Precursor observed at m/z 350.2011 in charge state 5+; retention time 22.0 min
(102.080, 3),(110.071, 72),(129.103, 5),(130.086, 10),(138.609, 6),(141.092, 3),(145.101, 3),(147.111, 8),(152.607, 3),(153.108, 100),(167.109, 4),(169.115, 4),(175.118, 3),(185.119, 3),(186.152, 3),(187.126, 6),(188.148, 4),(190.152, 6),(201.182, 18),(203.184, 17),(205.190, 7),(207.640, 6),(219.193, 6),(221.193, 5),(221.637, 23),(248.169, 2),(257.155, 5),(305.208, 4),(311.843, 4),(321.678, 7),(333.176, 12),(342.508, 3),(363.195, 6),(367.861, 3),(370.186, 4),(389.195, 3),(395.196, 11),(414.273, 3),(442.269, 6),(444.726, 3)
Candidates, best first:
1. (itraq8)-HAEM(ox)VHTGLK(itraq8), probable, 95%
Error: -1.0 ppm
Matched intensity: 34%
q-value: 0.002
From protein: Adenylyl cyclase-associated protein (CAP1, A0A452FHV8)
Location: 72-81
Species: Capra hircus
Neutral mass: 1745.969 Da
Order not fixed by the main ion series: T7-K10
Assignments:
- 110.07: imm. H
- 221.64: b_1++
- 257.16: b_2++
- 305.21: tag ion
- 321.68: b_3++
- 342.51: b_6+++
- 395.20: b_4++
- 414.27: a_1
- 442.27: b_1
- 444.73: b_5++

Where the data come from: The sample derives from Capra hircus. Sample details: strain: Anhui white goat; material: ovary; itraq mix: prepubertal and pubertal ovaries. Protease for the digest: trypsin. Tandem mass spectra were obtained on Q Exactive HF.